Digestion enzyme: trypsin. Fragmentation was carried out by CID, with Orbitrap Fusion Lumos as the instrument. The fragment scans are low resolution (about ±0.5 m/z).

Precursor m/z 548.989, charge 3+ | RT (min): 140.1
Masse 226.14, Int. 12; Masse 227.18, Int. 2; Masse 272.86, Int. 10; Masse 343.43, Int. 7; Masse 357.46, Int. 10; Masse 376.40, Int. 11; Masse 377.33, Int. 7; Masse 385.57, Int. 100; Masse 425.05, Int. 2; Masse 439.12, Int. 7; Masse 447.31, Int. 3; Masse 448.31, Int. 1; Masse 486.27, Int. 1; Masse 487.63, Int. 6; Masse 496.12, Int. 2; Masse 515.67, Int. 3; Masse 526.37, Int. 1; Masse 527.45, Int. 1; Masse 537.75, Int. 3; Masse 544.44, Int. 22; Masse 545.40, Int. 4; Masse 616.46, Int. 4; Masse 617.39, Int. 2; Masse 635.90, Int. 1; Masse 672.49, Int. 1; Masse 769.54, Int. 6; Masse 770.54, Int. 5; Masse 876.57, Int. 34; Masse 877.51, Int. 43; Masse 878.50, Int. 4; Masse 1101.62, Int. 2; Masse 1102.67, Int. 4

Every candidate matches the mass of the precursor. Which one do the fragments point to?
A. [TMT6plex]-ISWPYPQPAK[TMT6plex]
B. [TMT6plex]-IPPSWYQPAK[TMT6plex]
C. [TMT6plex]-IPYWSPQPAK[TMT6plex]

A fits best.

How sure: secure
Annotated peaks: 385.57 y5++, 876.57 b5, 544.44 y3, 376.40 y1, 272.86 y3++, 357.46 b4++, 439.12 b5++, 343.43 b1, 769.54 y5, 487.63 b6++, 545.40 y3 M+1, 616.46 b3, 515.67 y7++, 447.31 y2, 1101.62 b7, 672.49 y4, 448.31 y2 M+1